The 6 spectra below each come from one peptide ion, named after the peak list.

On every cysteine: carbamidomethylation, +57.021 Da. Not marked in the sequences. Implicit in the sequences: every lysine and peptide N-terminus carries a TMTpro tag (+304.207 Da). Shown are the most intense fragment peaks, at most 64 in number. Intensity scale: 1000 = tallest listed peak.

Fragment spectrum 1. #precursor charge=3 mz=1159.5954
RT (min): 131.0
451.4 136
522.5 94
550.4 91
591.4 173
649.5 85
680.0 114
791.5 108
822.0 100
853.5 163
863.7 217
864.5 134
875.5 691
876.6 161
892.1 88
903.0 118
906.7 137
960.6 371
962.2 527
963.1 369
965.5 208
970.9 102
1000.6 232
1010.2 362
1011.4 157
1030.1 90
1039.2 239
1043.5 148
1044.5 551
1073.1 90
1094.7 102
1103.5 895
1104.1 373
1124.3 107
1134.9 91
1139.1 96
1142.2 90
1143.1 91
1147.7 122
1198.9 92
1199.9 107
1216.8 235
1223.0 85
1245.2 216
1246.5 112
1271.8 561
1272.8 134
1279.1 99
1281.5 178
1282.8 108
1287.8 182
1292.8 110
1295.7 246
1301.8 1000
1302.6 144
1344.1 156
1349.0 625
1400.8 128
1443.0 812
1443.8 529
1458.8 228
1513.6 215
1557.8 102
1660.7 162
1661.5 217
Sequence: AVMSGIHPAEDTEGTEFEPEGLPEVVK
Estimated probability: 99%
Also possible: none close
Modified residues: only the fixed ones; Formula: C141[13C]14H244N32[15N]4O51S; Precursor mass error: -1.0 ppm; Bond coverage: 11 of 26; Protein's organism: Homo sapiens; Observed mass: 3475.764 Da
Assignments:
451.4 136 "y1"
522.5 94 "?"
550.4 91 "y2"
591.4 173 "?"
649.5 85 "y3"
680.0 114 "?"
791.5 108 "?"
822.0 100 "b13++"
853.5 163 "?"
863.7 217 "?"
864.5 134 "?"
875.5 691 "y5"
876.6 161 "y5 isotope"
892.1 88 "b15-H2O++"
903.0 118 "?"
906.7 137 "?"
960.6 371 "?"
962.2 527 "?"
963.1 369 "?"
965.5 208 "b16++"
970.9 102 "?"
1000.6 232 "b7"
1010.2 362 "?"
1011.4 157 "?"
1030.1 90 "b17-H2O++"
1039.2 239 "b17++"
1043.5 148 "?"
1044.5 551 "?"
1073.1 90 "?"
1094.7 102 "b18-H2O++"
1103.5 895 "b18++"
1104.1 373 "?"
1124.3 107 "?"
1134.9 91 "?"
1139.1 96 "?"
1142.2 90 "?"
1143.1 91 "b19-H2O++"
1147.7 122 "?"
1198.9 92 "?"
1199.9 107 "?"
1216.8 235 "b20++"
1223.0 85 "?"
1245.2 216 "b21++"
1246.5 112 "?"
1271.8 561 "y9"
1272.8 134 "y9 isotope"
1279.1 99 "?"
1281.5 178 "?"
1282.8 108 "?"
1287.8 182 "?"
1292.8 110 "b22-H2O++"
1295.7 246 "?"
1301.8 1000 "b22++"
1302.6 144 "?"
1344.1 156 "?"
1349.0 625 "?"
1400.8 128 "y10"
1443.0 812 "?"
1443.8 529 "?"
1458.8 228 "?"
1513.6 215 "b12 or b26++"
1557.8 102 "?"
1660.7 162 "?"
1661.5 217 "?"

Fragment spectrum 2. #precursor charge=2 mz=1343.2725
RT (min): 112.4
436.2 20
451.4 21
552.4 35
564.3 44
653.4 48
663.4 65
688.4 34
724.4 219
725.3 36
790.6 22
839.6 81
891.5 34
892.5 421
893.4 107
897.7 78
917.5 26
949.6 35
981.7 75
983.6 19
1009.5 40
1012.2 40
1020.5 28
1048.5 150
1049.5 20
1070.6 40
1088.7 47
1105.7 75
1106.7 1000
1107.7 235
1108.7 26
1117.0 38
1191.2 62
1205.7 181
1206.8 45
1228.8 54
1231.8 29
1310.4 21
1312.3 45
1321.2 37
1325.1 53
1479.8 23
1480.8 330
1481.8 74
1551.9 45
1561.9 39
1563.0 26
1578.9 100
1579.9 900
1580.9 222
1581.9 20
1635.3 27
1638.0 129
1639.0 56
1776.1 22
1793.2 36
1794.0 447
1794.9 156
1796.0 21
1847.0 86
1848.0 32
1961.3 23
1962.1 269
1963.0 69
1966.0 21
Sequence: MQVGGDGVKVPGIDATTK
Estimated probability: 99%
Also possible: none close
Modified residues: only the fixed ones; Formula: C99[13C]21H204N24[15N]6O35S; Precursor mass error: -1.8 ppm; Bond coverage: 15 of 17; Protein's organism: Homo sapiens; Observed mass: 2684.530 Da
Assignments:
436.2 20 "b1"
451.4 21 "y1"
552.4 35 "y2"
564.3 44 "b2"
653.4 48 "y3"
663.4 65 "b3"
688.4 34 "?"
724.4 219 "y4"
725.3 36 "y4 isotope"
790.6 22 "?"
839.6 81 "y5"
891.5 34 "?"
892.5 421 "b6"
893.4 107 "b6 isotope"
897.7 78 "y12++"
917.5 26 "?"
949.6 35 "b7"
981.7 75 "?"
983.6 19 "?"
1009.5 40 "y7"
1012.2 40 "y15++"
1020.5 28 "a8"
1048.5 150 "b8"
1049.5 20 "b8 isotope"
1070.6 40 "?"
1088.7 47 "y8-H2O"
1105.7 75 "?"
1106.7 1000 "y8"
1107.7 235 "y8 isotope"
1108.7 26 "?"
1117.0 38 "?"
1191.2 62 "?"
1205.7 181 "y9"
1206.8 45 "y9 isotope"
1228.8 54 "?"
1231.8 29 "?"
1310.4 21 "?"
1312.3 45 "?"
1321.2 37 "?"
1325.1 53 "?"
1479.8 23 "?"
1480.8 330 "b9"
1481.8 74 "b9 isotope"
1551.9 45 "a10"
1561.9 39 "b10-H2O"
1563.0 26 "?"
1578.9 100 "?"
1579.9 900 "b10"
1580.9 222 "b10 isotope"
1581.9 20 "?"
1635.3 27 "?"
1638.0 129 "y10"
1639.0 56 "y10 isotope"
1776.1 22 "y12-H2O"
1793.2 36 "?"
1794.0 447 "y12"
1794.9 156 "y12 isotope"
1796.0 21 "?"
1847.0 86 "b13"
1848.0 32 "b13 isotope"
1961.3 23 "?"
1962.1 269 "b14"
1963.0 69 "b14 isotope"
1966.0 21 "y14"

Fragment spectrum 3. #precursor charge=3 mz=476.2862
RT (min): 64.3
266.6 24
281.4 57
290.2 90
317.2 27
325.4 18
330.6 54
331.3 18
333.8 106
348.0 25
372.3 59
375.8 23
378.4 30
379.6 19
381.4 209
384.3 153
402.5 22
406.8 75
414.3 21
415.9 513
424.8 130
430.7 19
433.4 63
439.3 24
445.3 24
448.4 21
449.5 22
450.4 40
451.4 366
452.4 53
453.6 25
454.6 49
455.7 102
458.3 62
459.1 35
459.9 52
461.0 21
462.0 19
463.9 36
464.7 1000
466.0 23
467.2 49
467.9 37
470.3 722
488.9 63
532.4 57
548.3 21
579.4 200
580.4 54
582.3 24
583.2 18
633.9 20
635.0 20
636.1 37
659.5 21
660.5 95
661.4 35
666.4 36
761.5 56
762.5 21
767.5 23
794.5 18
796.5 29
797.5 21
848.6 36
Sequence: QVQTSQK
Estimated probability: 99%
Also possible: none close
Modified residues: only the fixed ones; Formula: C49[13C]14H109N13[15N]4O19; Precursor mass error: -4.8 ppm; Bond coverage: 5 of 6; Protein's organism: Homo sapiens; Observed mass: 1425.837 Da
Assignments:
266.6 24 "?"
281.4 57 "?"
290.2 90 "y2++"
317.2 27 "?"
325.4 18 "?"
330.6 54 "?"
331.3 18 "?"
333.8 106 "y3++"
348.0 25 "?"
372.3 59 "?"
375.8 23 "?"
378.4 30 "?"
379.6 19 "?"
381.4 209 "b4++"
384.3 153 "y4++"
402.5 22 "?"
406.8 75 "?"
414.3 21 "?"
415.9 513 "b5-H2O++"
424.8 130 "b5++"
430.7 19 "?"
433.4 63 "?"
439.3 24 "?"
445.3 24 "?"
448.4 21 "y5++"
449.5 22 "?"
450.4 40 "?"
451.4 366 "y1"
452.4 53 "y1 isotope"
453.6 25 "?"
454.6 49 "?"
455.7 102 "?"
458.3 62 "?"
459.1 35 "?"
459.9 52 "?"
461.0 21 "?"
462.0 19 "?"
463.9 36 "?"
464.7 1000 "?"
466.0 23 "?"
467.2 49 "?"
467.9 37 "?"
470.3 722 "p-H2O+++"
488.9 63 "?"
532.4 57 "b2"
548.3 21 "?"
579.4 200 "y2"
580.4 54 "y2 isotope"
582.3 24 "?"
583.2 18 "?"
633.9 20 "?"
635.0 20 "?"
636.1 37 "?"
659.5 21 "?"
660.5 95 "b3"
661.4 35 "b3 isotope"
666.4 36 "y3"
761.5 56 "b4"
762.5 21 "b4 isotope"
767.5 23 "y4"
794.5 18 "?"
796.5 29 "?"
797.5 21 "?"
848.6 36 "b5"

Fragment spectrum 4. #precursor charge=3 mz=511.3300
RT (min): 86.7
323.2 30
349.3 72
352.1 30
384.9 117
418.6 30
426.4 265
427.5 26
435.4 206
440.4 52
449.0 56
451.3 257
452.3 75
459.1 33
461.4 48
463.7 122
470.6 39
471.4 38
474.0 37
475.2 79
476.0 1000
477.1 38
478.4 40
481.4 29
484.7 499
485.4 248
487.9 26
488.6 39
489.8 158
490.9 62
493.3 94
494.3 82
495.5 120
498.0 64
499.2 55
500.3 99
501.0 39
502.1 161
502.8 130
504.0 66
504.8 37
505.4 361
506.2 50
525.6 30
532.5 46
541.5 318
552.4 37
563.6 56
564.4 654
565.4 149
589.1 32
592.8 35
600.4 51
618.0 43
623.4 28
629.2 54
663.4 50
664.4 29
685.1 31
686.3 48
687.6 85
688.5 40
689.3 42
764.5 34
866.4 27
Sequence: LHAAATVIK
Estimated probability: 95%
Also possible: none close
Modified residues: only the fixed ones; Formula: C58[13C]14H124N14[15N]4O17; Precursor mass error: -4.0 ppm; Bond coverage: 5 of 8; Protein's organism: Homo sapiens; Observed mass: 1530.968 Da
Assignments:
323.2 30 "?"
349.3 72 "?"
352.1 30 "?"
384.9 117 "b5++"
418.6 30 "?"
426.4 265 "b6-H2O++"
427.5 26 "?"
435.4 206 "b6++"
440.4 52 "?"
449.0 56 "?"
451.3 257 "y1"
452.3 75 "y1 isotope"
459.1 33 "?"
461.4 48 "?"
463.7 122 "?"
470.6 39 "?"
471.4 38 "?"
474.0 37 "?"
475.2 79 "?"
476.0 1000 "b7-H2O++"
477.1 38 "?"
478.4 40 "?"
481.4 29 "?"
484.7 499 "b7++"
485.4 248 "?"
487.9 26 "?"
488.6 39 "?"
489.8 158 "y7++"
490.9 62 "?"
493.3 94 "?"
494.3 82 "?"
495.5 120 "?"
498.0 64 "?"
499.2 55 "?"
500.3 99 "?"
501.0 39 "?"
502.1 161 "?"
502.8 130 "?"
504.0 66 "?"
504.8 37 "?"
505.4 361 "p-H2O+++"
506.2 50 "?"
525.6 30 "?"
532.5 46 "?"
541.5 318 "b8++"
552.4 37 "?"
563.6 56 "?"
564.4 654 "y2"
565.4 149 "y2 isotope"
589.1 32 "?"
592.8 35 "?"
600.4 51 "?"
618.0 43 "?"
623.4 28 "?"
629.2 54 "?"
663.4 50 "y3"
664.4 29 "?"
685.1 31 "?"
686.3 48 "?"
687.6 85 "?"
688.5 40 "?"
689.3 42 "?"
764.5 34 "y4"
866.4 27 "?"

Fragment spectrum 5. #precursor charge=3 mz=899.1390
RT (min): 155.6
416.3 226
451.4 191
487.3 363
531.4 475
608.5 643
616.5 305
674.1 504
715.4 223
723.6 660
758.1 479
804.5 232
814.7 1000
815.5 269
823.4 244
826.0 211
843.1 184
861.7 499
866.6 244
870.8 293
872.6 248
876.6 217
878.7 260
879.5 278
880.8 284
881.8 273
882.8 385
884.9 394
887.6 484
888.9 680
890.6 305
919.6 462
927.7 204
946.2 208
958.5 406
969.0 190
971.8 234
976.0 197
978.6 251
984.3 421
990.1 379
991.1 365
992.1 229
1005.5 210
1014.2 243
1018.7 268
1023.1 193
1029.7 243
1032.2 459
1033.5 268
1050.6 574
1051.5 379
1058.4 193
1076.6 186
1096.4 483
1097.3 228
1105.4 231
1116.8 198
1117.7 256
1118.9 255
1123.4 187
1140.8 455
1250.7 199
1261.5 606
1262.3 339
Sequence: LIPTWNWMVSIMDSTEAQLR
Estimated probability: 99%
Also possible: none close
Modified residues: only the fixed ones; Formula: C115[13C]7H192N28[15N]2O34S2; Precursor mass error: +4.4 ppm; Bond coverage: 12 of 19; Protein's organism: Homo sapiens; Observed mass: 2694.395 Da
Assignments:
416.3 226 "y3"
451.4 191 "?"
487.3 363 "y4"
531.4 475 "b2"
608.5 643 "?"
616.5 305 "y5"
674.1 504 "?"
715.4 223 "?"
723.6 660 "?"
758.1 479 "b10-H2O++"
804.5 232 "y7"
814.7 1000 "b11-H2O++"
815.5 269 "?"
823.4 244 "b11++"
826.0 211 "?"
843.1 184 "?"
861.7 499 "?"
866.6 244 "?"
870.8 293 "?"
872.6 248 "?"
876.6 217 "?"
878.7 260 "?"
879.5 278 "?"
880.8 284 "?"
881.8 273 "?"
882.8 385 "?"
884.9 394 "?"
887.6 484 "?"
888.9 680 "b12++"
890.6 305 "?"
919.6 462 "y8"
927.7 204 "?"
946.2 208 "?"
958.5 406 "?"
969.0 190 "?"
971.8 234 "?"
976.0 197 "?"
978.6 251 "?"
984.3 421 "y16++"
990.1 379 "b14++"
991.1 365 "?"
992.1 229 "?"
1005.5 210 "?"
1014.2 243 "?"
1018.7 268 "?"
1023.1 193 "?"
1029.7 243 "b6"
1032.2 459 "?"
1033.5 268 "y9-NH3"
1050.6 574 "y9"
1051.5 379 "y9 isotope"
1058.4 193 "?"
1076.6 186 "?"
1096.4 483 "?"
1097.3 228 "?"
1105.4 231 "b16++"
1116.8 198 "?"
1117.7 256 "?"
1118.9 255 "?"
1123.4 187 "?"
1140.8 455 "b17++"
1250.7 199 "y11"
1261.5 606 "b19++"
1262.3 339 "?"

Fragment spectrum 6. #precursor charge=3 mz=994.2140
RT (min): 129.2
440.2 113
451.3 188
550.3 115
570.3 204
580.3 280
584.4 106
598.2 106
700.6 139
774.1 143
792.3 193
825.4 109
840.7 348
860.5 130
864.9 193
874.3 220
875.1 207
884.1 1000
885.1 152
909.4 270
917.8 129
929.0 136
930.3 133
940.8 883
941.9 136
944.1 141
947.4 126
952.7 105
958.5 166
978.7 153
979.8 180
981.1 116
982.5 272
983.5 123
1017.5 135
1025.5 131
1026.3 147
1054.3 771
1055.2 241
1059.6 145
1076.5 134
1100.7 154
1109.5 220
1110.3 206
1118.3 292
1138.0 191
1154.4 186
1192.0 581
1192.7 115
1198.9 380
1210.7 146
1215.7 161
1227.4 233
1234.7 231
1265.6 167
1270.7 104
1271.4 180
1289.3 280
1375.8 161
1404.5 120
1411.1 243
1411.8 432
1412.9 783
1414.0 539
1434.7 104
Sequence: VSSEKPYFTVSAESGELLVSSR
Estimated probability: 99%
Also possible: none close
Modified residues: only the fixed ones; Formula: C120[13C]14H216N28[15N]4O43; Precursor mass error: +5.1 ppm; Bond coverage: 12 of 21; Observed mass: 2979.620 Da
Assignments:
440.2 113 "?"
451.3 188 "?"
550.3 115 "a3"
570.3 204 "b5++"
580.3 280 "?"
584.4 106 "?"
598.2 106 "?"
700.6 139 "b7++"
774.1 143 "b8++"
792.3 193 "?"
825.4 109 "?"
840.7 348 "?"
860.5 130 "y8"
864.9 193 "?"
874.3 220 "b10++"
875.1 207 "?"
884.1 1000 "?"
885.1 152 "?"
909.4 270 "?"
917.8 129 "b11++"
929.0 136 "?"
930.3 133 "?"
940.8 883 "?"
941.9 136 "?"
944.1 141 "?"
947.4 126 "y9"
952.7 105 "?"
958.5 166 "?"
978.7 153 "?"
979.8 180 "?"
981.1 116 "?"
982.5 272 "?"
983.5 123 "?"
1017.5 135 "b13++"
1025.5 131 "?"
1026.3 147 "?"
1054.3 771 "?"
1055.2 241 "?"
1059.6 145 "y10-NH3"
1076.5 134 "y10"
1100.7 154 "?"
1109.5 220 "?"
1110.3 206 "?"
1118.3 292 "?"
1138.0 191 "y18++"
1154.4 186 "b16++"
1192.0 581 "?"
1192.7 115 "?"
1198.9 380 "?"
1210.7 146 "b17++"
1215.7 161 "?"
1227.4 233 "?"
1234.7 231 "y12"
1265.6 167 "?"
1270.7 104 "?"
1271.4 180 "?"
1289.3 280 "y21++"
1375.8 161 "?"
1404.5 120 "?"
1411.1 243 "?"
1411.8 432 "?"
1412.9 783 "?"
1414.0 539 "?"
1434.7 104 "y14"

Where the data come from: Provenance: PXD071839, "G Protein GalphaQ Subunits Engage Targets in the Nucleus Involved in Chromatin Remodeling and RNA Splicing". Taxonomy: Homo sapiens. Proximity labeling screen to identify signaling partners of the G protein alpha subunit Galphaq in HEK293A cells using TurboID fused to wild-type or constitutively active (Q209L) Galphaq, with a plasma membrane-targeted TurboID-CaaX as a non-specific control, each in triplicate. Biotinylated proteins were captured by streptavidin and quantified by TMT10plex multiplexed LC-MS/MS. Digested with trypsin. How were the spectra acquired? On Orbitrap Fusion, using CID. The fragment scans are low resolution (about ±0.5 m/z).